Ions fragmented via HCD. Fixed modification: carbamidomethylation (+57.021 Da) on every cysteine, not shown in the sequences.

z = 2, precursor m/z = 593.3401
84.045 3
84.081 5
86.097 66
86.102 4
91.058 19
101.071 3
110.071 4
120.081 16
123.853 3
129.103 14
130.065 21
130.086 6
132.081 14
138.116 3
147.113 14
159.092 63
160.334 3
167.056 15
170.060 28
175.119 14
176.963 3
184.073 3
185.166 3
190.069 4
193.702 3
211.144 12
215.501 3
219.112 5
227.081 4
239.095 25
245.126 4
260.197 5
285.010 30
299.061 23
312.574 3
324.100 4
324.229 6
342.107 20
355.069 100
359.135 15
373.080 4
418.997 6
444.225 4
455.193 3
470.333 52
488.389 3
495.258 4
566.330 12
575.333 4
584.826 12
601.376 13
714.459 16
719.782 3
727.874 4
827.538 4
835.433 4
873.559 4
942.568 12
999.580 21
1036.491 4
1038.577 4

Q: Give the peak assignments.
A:
y1 +K	147.11
y2 +L	260.20
y4 +PL	470.33
y5 +M	601.38
y6 +L	714.46
y7 +I	827.54
y8 +D	942.57
b3 +WGD	359.14
y1-18	129.10
y1-17	130.09
precursor-17^2+	584.83
int PLL	324.23
imm(K-17)	84.08
imm(L/I)	86.10
imm(W)	159.09

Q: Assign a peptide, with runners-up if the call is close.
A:
1. WGDILMPLLK, almost certain, 99%

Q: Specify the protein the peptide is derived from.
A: Glucoside xylosyltransferase 1 (GXYLT1, Q4G148), residues 298 to 307.